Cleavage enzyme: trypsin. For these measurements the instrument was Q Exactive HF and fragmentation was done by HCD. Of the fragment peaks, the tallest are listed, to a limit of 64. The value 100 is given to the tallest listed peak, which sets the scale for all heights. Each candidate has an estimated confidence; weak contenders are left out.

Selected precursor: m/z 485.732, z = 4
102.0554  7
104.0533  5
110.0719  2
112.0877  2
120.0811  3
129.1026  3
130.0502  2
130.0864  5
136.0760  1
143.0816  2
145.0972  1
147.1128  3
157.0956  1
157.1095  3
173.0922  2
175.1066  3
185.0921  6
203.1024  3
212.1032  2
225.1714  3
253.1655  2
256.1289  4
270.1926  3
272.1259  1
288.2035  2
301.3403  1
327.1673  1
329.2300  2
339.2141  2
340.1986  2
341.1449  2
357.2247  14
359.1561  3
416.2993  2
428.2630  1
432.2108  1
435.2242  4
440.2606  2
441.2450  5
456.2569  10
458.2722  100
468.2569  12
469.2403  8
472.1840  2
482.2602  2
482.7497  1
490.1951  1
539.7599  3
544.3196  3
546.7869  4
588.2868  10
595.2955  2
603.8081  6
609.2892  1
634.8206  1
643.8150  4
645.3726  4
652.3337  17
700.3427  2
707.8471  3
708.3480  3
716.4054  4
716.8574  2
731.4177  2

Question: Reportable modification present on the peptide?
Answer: Modifications to report: none.

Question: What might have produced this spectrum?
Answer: TTSSMEPNEMMREIRK
Est. probability: 0.99

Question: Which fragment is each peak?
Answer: {"immonium E": 102.0554, "immonium M": 104.0533, "immonium R-NH3": 112.0877, "y1-H2O": 129.1026, "y1-NH3": 130.0864, "y1": 147.1128, "a2": 175.1066, "b2-H2O": 185.0921, "b2": 203.1024, "b3-H2O": 272.1259, "int EPN": 341.1449, "b4-H2O": 359.1561, "y3": 416.2993, "y10+++": 435.2242, "int MEPN": 472.1840, "y7++": 482.2602, "b5-H2O": 490.1951, "y8++": 546.7869, "y9-NH3++": 595.2955, "y9++": 603.8081, "y10-NH3++": 643.8150, "y10++": 652.3337, "y11-H2O++": 707.8471, "y11-NH3++": 708.3480, "y11++": 716.8574}

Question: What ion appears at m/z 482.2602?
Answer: m/z 482.2602 is y7++: the last 7 residues (MMREIRK), charge 2+.

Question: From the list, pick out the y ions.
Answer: y1, y3, y7, y8, y9, y10 and y11.

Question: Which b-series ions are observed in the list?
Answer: b2.

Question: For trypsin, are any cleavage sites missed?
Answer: Number missed: 2, directly after R12 and R15.